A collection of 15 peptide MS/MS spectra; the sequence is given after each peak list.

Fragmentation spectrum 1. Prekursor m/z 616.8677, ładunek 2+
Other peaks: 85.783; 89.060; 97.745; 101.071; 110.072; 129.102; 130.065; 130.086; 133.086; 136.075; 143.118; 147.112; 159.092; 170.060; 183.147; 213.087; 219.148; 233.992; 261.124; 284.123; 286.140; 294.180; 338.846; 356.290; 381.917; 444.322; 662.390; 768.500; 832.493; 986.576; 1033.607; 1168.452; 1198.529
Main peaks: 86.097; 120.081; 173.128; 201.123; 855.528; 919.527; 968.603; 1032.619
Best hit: TVISGLAM[Oxidation]LALK (confident)
Elemental formula: C55H101N13O16S
Protein's organism: Flavobacterium johnsoniae
Identified fragments: 86.10 = Imm-L/I, 129.10 = y1-H2O, 130.09 = y1-NH3, 147.11 = y1, 173.13 = a2, 201.12 = b2, 444.32 = y4, 662.39 = y6, 768.50 = y8-CH4SO, 832.49 = y8, 855.53 = y9-CH4SO, 919.53 = y9, 1032.62 = y10

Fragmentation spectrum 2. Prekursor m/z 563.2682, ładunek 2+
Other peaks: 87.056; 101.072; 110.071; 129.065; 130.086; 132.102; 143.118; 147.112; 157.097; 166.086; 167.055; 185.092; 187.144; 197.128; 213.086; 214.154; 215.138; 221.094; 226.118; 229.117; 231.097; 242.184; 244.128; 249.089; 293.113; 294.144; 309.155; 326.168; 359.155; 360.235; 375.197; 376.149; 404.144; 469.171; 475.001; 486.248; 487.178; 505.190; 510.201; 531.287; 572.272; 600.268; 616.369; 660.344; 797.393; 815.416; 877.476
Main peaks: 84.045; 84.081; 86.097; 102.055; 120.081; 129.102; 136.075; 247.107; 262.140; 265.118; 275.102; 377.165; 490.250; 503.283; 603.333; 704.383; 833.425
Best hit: EYETLLDDK (confident)
Elemental formula: C49H76N10O20
Identified fragments: 84.05 = Imm-E-H2O, 84.08 = Imm-K-NH3, 86.10 = Imm-L/I, 102.06 = a1, 129.10 = y1-H2O, 130.09 = y1-NH3, 136.08 = Imm-Y, 147.11 = y1, 187.14 = internal TL-CO, 197.13 = internal TL-H2O, 213.09 = internal ET-H2O, 215.14 = internal TL, 229.12 = internal LD, 231.10 = internal ET, 244.13 = y2-H2O, 262.14 = y2, 265.12 = a2, 275.10 = b2-H2O, 293.11 = b2, 359.16 = y3-H2O, 377.17 = y3, 404.14 = b3-H2O, 490.25 = y4, 505.19 = b4-H2O, 603.33 = y5, 704.38 = y6, 815.42 = y7-H2O, 833.43 = y7

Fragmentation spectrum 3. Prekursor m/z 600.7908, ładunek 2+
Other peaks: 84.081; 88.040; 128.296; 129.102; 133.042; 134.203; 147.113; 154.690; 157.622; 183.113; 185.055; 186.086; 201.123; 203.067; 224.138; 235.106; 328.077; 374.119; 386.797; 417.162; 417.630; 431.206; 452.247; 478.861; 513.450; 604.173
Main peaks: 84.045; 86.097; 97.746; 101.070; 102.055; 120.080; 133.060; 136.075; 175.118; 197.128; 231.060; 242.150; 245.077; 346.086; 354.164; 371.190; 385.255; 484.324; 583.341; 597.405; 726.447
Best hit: DDDEEIVPLR (confident)
Elemental formula: C50H81N13O21
Protein's organism: Flavobacterium johnsoniae
Identified fragments: 84.05 = Imm-E-H2O, 86.10 = Imm-L/I, 88.04 = a1, 102.06 = Imm-E, 175.12 = y1, 203.07 = a2, 231.06 = b2, 328.08 = b3-H2O, 346.09 = b3, 374.12 = internal DEE, 385.26 = y3, 484.32 = y4, 597.41 = y5, 604.17 = b5, 726.45 = y6

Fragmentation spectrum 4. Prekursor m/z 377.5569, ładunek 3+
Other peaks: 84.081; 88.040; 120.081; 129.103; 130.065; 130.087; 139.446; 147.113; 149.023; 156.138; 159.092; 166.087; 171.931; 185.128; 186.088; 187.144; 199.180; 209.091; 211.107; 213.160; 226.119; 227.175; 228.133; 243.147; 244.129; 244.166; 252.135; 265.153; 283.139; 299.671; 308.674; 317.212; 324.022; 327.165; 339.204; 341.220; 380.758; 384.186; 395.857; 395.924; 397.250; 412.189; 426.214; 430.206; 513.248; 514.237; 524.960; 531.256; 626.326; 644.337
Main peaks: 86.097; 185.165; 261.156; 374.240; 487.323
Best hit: DKWTIIINK (confident)
Elemental formula: C53H87N13O14
Identified fragments: 84.08 = Imm-K-NH3, 86.10 = Imm-L/I, 88.04 = a1, 129.10 = y1-H2O, 130.09 = y1-NH3, 147.11 = y1, 159.09 = Imm-W, 199.18 = internal II-CO, 226.12 = b2-H2O, 227.18 = internal II, 228.13 = internal IN, 243.15 = y2-H2O, 244.13 = b2, 244.17 = y4(2+), 261.16 = y2, 341.22 = internal IIN, 374.24 = y3, 430.21 = b3, 487.32 = y4, 513.25 = b4-H2O, 531.26 = b4, 626.33 = b5-H2O, 644.34 = b5

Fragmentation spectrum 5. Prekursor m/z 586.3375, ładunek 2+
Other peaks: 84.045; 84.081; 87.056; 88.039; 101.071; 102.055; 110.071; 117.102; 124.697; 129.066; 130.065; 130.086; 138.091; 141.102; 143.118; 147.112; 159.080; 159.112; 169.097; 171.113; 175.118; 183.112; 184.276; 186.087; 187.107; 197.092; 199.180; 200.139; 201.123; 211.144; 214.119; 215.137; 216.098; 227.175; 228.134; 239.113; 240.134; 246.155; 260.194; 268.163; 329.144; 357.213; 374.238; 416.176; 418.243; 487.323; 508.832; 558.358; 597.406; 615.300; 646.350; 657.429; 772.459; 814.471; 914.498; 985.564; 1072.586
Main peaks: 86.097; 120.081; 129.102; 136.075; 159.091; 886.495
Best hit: VSVNDVALNLK (confident)
Elemental formula: C51H90N14O17
Protein's organism: Flavobacterium johnsoniae
Identified fragments: 84.08 = Imm-K-NH3, 86.10 = Imm-L/I, 87.06 = Imm-N, 88.04 = Imm-D, 129.10 = y1-H2O, 130.09 = y1-NH3, 143.12 = internal VA-CO, 147.11 = y1, 159.11 = a2, 169.10 = b2-H2O, 171.11 = internal VA, 187.11 = b2, 200.14 = internal LN-CO, 214.12 = internal VN, 228.13 = internal LN, 260.19 = y2, 268.16 = b3-H2O, 329.14 = internal VND, 357.21 = y3-NH3, 374.24 = y3, 416.18 = internal SVND, 487.32 = y4, 558.36 = y5, 657.43 = y6, 772.46 = y7, 886.50 = y8, 985.56 = y9, 1072.59 = y10

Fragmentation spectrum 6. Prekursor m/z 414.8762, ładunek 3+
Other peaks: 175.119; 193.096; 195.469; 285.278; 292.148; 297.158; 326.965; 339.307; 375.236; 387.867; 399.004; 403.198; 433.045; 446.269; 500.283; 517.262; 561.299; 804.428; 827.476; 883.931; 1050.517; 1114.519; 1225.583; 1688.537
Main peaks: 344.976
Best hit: KYM[Oxidation]DKDATVR (confident)
Elemental formula: C52H87N15O18S
Identified fragments: 175.12 = y1, 375.24 = y3, 446.27 = y4, 561.30 = y5, 804.43 = y7, 1050.52 = y9-CH4SO, 1114.52 = y9

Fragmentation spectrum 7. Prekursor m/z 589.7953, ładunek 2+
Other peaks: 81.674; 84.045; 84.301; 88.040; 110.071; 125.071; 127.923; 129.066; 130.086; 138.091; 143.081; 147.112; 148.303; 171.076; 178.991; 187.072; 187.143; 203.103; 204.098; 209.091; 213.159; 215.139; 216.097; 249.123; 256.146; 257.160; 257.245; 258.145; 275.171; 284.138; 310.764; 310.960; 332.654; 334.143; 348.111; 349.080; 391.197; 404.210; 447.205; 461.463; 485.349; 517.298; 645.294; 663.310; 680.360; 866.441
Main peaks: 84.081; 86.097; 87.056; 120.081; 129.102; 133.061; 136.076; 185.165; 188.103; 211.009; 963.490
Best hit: NTPWYIEQK (confident)
Elemental formula: C55H79N13O16
Identified fragments: 84.05 = Imm-E-H2O, 84.08 = Imm-K-NH3, 86.10 = Imm-L/I, 87.06 = a1, 129.10 = y1-H2O, 130.09 = y1-NH3, 136.08 = Imm-Y, 147.11 = y1, 188.10 = a2, 216.10 = b2, 257.16 = y2-H2O, 258.15 = y2-NH3, 275.17 = y2, 404.21 = y3, 447.21 = internal PWY, 517.30 = y4, 680.36 = y5, 866.44 = y6, 963.49 = y7

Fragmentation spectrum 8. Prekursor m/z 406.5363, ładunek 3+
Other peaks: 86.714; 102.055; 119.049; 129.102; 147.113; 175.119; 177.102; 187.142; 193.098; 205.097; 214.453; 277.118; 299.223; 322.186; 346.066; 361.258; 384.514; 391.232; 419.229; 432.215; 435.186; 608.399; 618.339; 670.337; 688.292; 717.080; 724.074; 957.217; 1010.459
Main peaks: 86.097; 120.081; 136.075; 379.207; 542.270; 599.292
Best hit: ITGFEAGYGFR (confident)
Elemental formula: C57H80N14O16
Identified fragments: 86.10 = Imm-L/I, 102.06 = Imm-E, 120.08 = Imm-F, 136.08 = Imm-Y, 175.12 = y1, 177.10 = internal GF-CO, 187.14 = a2, 205.10 = internal GF, 277.12 = internal FE, 322.19 = y2, 379.21 = y3, 391.23 = a4, 419.23 = b4, 435.19 = internal TGFE, 542.27 = y4, 599.29 = y5, 670.34 = y6

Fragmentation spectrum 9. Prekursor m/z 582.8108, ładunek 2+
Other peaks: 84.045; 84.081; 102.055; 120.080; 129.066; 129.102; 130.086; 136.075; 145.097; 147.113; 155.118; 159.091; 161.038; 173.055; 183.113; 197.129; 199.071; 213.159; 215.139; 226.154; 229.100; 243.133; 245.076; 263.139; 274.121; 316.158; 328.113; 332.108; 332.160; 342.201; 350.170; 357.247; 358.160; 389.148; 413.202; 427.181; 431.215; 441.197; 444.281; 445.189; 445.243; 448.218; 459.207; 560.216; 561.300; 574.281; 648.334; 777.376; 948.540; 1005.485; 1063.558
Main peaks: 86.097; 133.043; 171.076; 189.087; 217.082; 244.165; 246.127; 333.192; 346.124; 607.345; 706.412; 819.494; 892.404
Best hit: TDEIVYSIPK (confident)
Elemental formula: C53H85N11O18
Protein's organism: Flavobacterium johnsoniae
Identified fragments: 84.05 = Imm-E-H2O, 84.08 = Imm-K-NH3, 86.10 = Imm-L/I, 102.06 = Imm-E, 129.10 = y1-H2O, 130.09 = y1-NH3, 136.08 = Imm-Y, 147.11 = y1, 189.09 = a2, 199.07 = b2-H2O, 213.16 = internal IV, 215.14 = internal EI-CO, 217.08 = b2, 226.15 = y2-H2O, 243.13 = internal EI, 244.17 = y2, 245.08 = internal DE, 263.14 = internal VY, 328.11 = b3-H2O, 332.16 = internal VYS-H2O, 342.20 = internal EIV, 346.12 = b3, 350.17 = internal VYS, 357.25 = y3, 358.16 = internal DEI, 431.22 = a4, 441.20 = b4-H2O, 444.28 = y4, 459.21 = b4, 607.35 = y5, 706.41 = y6, 819.49 = y7, 948.54 = y8, 1063.56 = y9

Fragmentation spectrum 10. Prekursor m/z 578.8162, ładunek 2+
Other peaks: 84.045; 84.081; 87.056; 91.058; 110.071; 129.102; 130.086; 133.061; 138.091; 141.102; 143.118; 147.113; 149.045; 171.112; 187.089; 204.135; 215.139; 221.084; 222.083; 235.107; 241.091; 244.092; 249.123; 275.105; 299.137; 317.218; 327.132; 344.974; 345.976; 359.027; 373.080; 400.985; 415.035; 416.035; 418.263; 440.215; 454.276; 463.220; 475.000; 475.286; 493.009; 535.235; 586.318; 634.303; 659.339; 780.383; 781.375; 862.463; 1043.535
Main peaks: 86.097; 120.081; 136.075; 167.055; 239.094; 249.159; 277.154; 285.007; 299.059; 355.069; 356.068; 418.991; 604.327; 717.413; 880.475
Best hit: IYYLEGTLGK (confident)
Elemental formula: C55H85N11O16
Protein's organism: Flavobacterium johnsoniae
Identified fragments: 84.05 = Imm-E-H2O, 84.08 = Imm-K-NH3, 86.10 = Imm-L/I, 129.10 = y1-H2O, 130.09 = y1-NH3, 136.08 = Imm-Y, 143.12 = internal LG-CO, 147.11 = y1, 171.11 = internal LG, 204.14 = y2, 215.14 = internal TL, 249.16 = a2, 277.15 = b2, 299.14 = internal YY-CO, 317.22 = y3, 327.13 = internal YY, 418.26 = y4, 440.22 = b3, 463.22 = internal YLEG, 475.29 = y5, 586.32 = y6-H2O, 604.33 = y6, 717.41 = y7, 862.46 = y8-H2O, 880.48 = y8, 1043.54 = y9

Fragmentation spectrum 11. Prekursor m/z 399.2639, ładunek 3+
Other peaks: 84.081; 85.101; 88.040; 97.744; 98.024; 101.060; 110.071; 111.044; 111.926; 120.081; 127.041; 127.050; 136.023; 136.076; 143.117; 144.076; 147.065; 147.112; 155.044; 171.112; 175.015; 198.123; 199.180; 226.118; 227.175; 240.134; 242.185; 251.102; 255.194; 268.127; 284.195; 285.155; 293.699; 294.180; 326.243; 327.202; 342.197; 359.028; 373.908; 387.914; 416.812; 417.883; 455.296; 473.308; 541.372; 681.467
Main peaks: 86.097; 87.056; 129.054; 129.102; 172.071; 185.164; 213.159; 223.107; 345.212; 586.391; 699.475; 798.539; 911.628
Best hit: NGIIVIIKPTK (confident)
Elemental formula: C56H102N14O14
Identified fragments: 84.08 = Imm-K-NH3, 86.10 = Imm-L/I, 87.06 = a1, 129.10 = y1-H2O, 143.12 = internal GI-CO, 144.08 = a2, 147.11 = y1, 155.04 = b2-NH3, 171.11 = internal GI, 172.07 = b2, 185.16 = internal IV-CO, 199.18 = internal II-CO, 213.16 = internal IV, 227.18 = internal II, 242.19 = internal IK, 268.13 = b3-NH3, 284.20 = internal GII, 285.16 = b3, 293.70 = y5(2+), 326.24 = internal IIV, 327.20 = y3-H2O, 345.21 = y3, 455.30 = y4-H2O, 473.31 = y4, 541.37 = y10(2+), 586.39 = y5, 681.47 = y6-H2O, 699.48 = y6, 798.54 = y7, 911.63 = y8

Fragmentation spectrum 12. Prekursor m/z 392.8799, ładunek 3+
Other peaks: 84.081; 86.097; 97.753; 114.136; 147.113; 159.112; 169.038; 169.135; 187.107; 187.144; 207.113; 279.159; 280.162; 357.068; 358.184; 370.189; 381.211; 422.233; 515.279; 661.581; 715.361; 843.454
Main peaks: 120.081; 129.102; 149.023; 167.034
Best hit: FSVKPVENEK (confident)
Elemental formula: C53H85N13O17
Protein's organism: Flavobacterium johnsoniae
Identified fragments: 84.08 = Imm-K-NH3, 120.08 = Imm-F, 129.10 = y1-H2O, 147.11 = y1, 207.11 = a2, 280.16 = b5(2+), 358.18 = y6(2+), 422.23 = y7(2+), 515.28 = y9(2+), 715.36 = y6, 843.45 = y7

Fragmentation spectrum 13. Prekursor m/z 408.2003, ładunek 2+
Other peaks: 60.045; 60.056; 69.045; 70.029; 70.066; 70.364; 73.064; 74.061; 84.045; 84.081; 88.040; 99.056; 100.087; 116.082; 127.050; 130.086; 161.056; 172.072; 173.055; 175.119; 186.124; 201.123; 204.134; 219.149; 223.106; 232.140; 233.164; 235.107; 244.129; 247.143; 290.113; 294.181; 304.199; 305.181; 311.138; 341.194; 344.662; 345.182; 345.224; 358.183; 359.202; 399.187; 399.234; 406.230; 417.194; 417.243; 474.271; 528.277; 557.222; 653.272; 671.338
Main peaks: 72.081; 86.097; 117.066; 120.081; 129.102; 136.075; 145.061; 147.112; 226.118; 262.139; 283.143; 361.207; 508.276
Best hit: GSYFVDK (confident)
Elemental formula: C38H54N8O12
Protein's organism: Flavobacterium johnsoniae
Identified fragments: 60.05 = Imm-S, 72.08 = Imm-V, 84.08 = Imm-K-NH3, 88.04 = Imm-D, 117.07 = a2, 120.08 = Imm-F, 127.05 = b2-H2O, 129.10 = y1-H2O, 130.09 = y1-NH3, 136.08 = Imm-Y, 145.06 = b2, 147.11 = y1, 219.15 = internal FV-CO, 244.13 = y2-H2O, 247.14 = internal FV, 262.14 = y2, 283.14 = internal YF-CO, 290.11 = b3-H2O, 311.14 = internal YF, 361.21 = y3, 508.28 = y4, 671.34 = y5

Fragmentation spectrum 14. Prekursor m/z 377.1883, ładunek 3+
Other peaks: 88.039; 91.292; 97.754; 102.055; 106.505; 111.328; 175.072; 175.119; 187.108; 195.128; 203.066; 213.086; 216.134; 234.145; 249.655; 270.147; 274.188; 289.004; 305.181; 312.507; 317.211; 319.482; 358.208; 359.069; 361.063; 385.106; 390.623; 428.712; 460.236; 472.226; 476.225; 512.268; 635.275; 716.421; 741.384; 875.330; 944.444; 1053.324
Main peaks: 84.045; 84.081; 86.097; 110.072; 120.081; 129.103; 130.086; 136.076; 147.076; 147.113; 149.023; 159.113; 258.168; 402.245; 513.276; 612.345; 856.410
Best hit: VSSDEVHAASK (confident)
Elemental formula: C46H76N14O19
Protein's organism: Flavobacterium johnsoniae
Identified fragments: 84.05 = Imm-E-H2O, 84.08 = Imm-K-NH3, 88.04 = Imm-D, 102.06 = Imm-E, 110.07 = Imm-H, 129.10 = y1-H2O, 130.09 = y1-NH3, 147.11 = y1, 159.11 = a2, 187.11 = b2, 216.13 = y2-H2O, 234.15 = y2, 305.18 = y3, 358.21 = y4-H2O, 428.71 = y8(2+), 472.23 = y9(2+), 513.28 = y5, 612.35 = y6, 741.38 = y7, 856.41 = y8

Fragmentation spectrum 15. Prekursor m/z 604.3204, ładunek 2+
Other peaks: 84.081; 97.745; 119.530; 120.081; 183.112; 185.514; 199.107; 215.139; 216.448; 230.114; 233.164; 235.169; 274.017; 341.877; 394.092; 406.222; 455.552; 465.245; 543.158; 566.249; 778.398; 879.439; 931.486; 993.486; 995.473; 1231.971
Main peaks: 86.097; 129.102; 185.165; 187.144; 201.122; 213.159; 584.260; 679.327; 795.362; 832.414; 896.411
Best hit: VLVTGATANSM[Oxidation]K (probable)
Elemental formula: C50H90N14O18S
Protein's organism: Flavobacterium johnsoniae
Identified fragments: 84.08 = Imm-K-NH3, 86.10 = Imm-L/I, 129.10 = y1-H2O, 185.17 = a2, 213.16 = b2, 230.11 = internal TGA, 566.25 = y5, 795.36 = y8, 832.41 = y9-CH4SO, 896.41 = y9, 995.47 = y10

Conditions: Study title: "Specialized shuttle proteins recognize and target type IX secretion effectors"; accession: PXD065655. The sample originates from Flavobacterium johnsoniae. Proteolysis was carried out with trypsin. MS instrument: Q Exactive Plus. Note that fragments of known charge are reported as if singly charged.